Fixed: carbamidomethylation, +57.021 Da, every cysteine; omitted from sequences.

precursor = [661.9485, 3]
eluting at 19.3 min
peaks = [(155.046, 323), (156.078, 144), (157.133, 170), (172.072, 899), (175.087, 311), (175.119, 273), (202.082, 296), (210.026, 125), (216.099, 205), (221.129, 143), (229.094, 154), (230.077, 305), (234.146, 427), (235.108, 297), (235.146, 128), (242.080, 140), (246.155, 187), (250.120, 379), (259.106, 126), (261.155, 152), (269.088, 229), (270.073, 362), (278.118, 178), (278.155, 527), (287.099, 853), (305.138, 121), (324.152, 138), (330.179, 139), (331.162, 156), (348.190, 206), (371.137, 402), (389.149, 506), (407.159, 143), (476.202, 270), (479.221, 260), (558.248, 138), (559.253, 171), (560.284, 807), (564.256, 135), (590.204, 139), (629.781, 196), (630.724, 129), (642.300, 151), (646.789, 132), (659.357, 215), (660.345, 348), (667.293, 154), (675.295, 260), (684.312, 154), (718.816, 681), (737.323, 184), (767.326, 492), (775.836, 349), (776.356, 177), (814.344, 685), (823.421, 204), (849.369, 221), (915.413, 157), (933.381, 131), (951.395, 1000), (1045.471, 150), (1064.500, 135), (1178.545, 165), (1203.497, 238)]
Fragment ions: 155.05: b2-NH3; 172.07: b2; 202.08: NS internal; 229.09: NN internal; 230.08: ND internal; 234.15: y2; 259.11: a3; 269.09: b3-H2O; 270.07: b3-NH3; 287.10: b3; 330.18: y3-H2O; 331.16: y3-NH3; 348.19: y3; 476.20: y8++; 479.22: y4; 642.30: y5; 646.79: y11++; 675.30: y12++; 718.82: y13++; 767.33: y14-NH3++; 775.84: y14++; 814.34: y7; 849.37: y15++; 933.38: y8-H2O; 951.40: y8; 1064.50: y9; 1178.55: y10
Best candidate: GNDFNSGNNIHGDYMNSK
Assignment confidence: 99%
Also possible: none found
Modified residues: none
Chemical formula: C81H118N26O31S
Calculated monoisotopic mass: 1982.8177 Da
Bond coverage: 14 of 17
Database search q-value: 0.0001
Precursor neutral mass: 1982.824 Da

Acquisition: Conditions of this sample: organism: Plasmodium falciparum; strain: NF54; extract: streptavidin pull-down of biotinylated proteins; method: nanoLC-MS/MS Orbitrap Exploris 480 DDA positive mode. enzyme=trypsin. Ions fragmented via HCD.